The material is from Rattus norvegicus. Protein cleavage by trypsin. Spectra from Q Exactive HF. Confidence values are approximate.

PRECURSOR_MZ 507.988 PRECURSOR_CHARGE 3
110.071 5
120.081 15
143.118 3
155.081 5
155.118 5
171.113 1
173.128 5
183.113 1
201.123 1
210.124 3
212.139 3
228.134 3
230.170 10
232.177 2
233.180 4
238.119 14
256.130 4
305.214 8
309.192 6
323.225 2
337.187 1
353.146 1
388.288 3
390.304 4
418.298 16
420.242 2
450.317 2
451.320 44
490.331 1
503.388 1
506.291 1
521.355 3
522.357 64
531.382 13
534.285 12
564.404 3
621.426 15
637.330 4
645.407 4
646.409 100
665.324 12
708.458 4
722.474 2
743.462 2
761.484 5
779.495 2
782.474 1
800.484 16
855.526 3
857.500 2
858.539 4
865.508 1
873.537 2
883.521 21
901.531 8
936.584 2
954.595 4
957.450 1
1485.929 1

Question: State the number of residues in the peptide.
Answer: Length: 9 residues.

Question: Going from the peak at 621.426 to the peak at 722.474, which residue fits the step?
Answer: The separation is 101.048, consistent with threonine (T) at residue mass 101.048.

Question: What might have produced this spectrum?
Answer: (tmtpro)-LLDPGTVAK(tmtpro), secure, 99%

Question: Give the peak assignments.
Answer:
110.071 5 [unassigned]
120.081 15 [unassigned]
143.118 3 [int. VA-CO]
155.081 5 [int. PG]
155.118 5 [unassigned]
171.113 1 [int. VA]
173.128 5 [int. TV-CO]
183.113 1 [int. TV-H2O]
201.123 1 [int. TV]
210.124 3 [unassigned]
212.139 3 [unassigned]
228.134 3 [unassigned]
230.170 10 [unassigned]
232.177 2 [unassigned]
233.180 4 [unassigned]
238.119 14 [int. PGT-H2O]
256.130 4 [int. PGT]
305.214 8 [tag ion]
309.192 6 [unassigned]
323.225 2 [unassigned]
337.187 1 [unassigned]
353.146 1 [unassigned]
388.288 3 [unassigned]
390.304 4 [a1]
418.298 16 [b1]
420.242 2 [unassigned]
450.317 2 [unassigned]
451.320 44 [y1]
490.331 1 [unassigned]
503.388 1 [a2]
506.291 1 [unassigned]
521.355 3 [unassigned]
522.357 64 [y2]
531.382 13 [b2]
534.285 12 [unassigned]
564.404 3 [unassigned]
621.426 15 [y3]
637.330 4 [unassigned]
645.407 4 [unassigned]
646.409 100 [b3]
665.324 12 [unassigned]
708.458 4 [unassigned]
722.474 2 [y4]
743.462 2 [b4]
761.484 5 [y5-H2O]
779.495 2 [y5]
782.474 1 [b5-H2O]
800.484 16 [b5]
855.526 3 [unassigned]
857.500 2 [unassigned]
858.539 4 [y6-H2O]
865.508 1 [unassigned]
873.537 2 [a6]
883.521 21 [b6-H2O]
901.531 8 [b6]
936.584 2 [unassigned]
954.595 4 [unassigned]
957.450 1 [unassigned]
1485.929 1 [unassigned]

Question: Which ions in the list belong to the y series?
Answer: y1, y2, y3, y4 and y5.

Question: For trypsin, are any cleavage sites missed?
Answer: The peptide contains none.